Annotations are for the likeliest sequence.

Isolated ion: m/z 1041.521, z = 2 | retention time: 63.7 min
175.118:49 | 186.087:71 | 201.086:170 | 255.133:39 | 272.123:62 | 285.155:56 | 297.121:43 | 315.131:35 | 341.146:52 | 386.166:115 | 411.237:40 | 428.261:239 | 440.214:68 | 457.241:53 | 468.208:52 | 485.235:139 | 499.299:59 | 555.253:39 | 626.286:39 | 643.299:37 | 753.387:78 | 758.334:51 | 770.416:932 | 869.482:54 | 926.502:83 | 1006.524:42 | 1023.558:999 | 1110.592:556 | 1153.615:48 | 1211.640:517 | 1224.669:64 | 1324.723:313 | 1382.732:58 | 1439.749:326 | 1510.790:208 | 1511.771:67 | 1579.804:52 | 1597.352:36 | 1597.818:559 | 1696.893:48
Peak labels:
175.118 y1
186.087 int AN
201.086 b2
272.123 b3
285.155 int ANV
297.121 int EAN-H2O
315.131 int EAN
386.166 b4
411.237 y4-NH3
428.261 y4
440.214 int PSSAP
457.241 a5
468.208 b5-NH3
485.235 b5
499.299 y5
643.299 b7
753.387 y8-NH3
758.334 b8
770.416 y8
869.482 y9
926.502 y10
1006.524 y11-NH3
1023.558 y11
1110.592 y12
1211.640 y13
1324.723 y14
1439.749 y15
1510.790 y16
1579.804 y17-H2O
1597.818 y17
1696.893 y18
Top hit: AEANVSADLTSPGVPSSAPVGR [good]
Modified residues: none; Monoisotopic mass: 2081.0389 Da; Share of listed intensity explained: 93%; Protein: Helicase associated domain (Ha2) protein (TGME49_318440, A0A125YMN8); Location: 41-62; Taxon: Toxoplasma gondii; Neutral mass: 2081.027 Da

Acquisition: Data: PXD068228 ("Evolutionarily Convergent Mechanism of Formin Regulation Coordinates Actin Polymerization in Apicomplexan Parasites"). Species of origin: Toxoplasma gondii ME49. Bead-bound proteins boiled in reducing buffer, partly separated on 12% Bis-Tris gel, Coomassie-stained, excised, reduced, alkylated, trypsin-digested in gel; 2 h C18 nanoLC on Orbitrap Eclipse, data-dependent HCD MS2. Sample details: strain: ME49; extract: in-gel tryptic digest. The digesting enzyme was trypsin. The experiment used Orbitrap Eclipse as its mass spectrometer.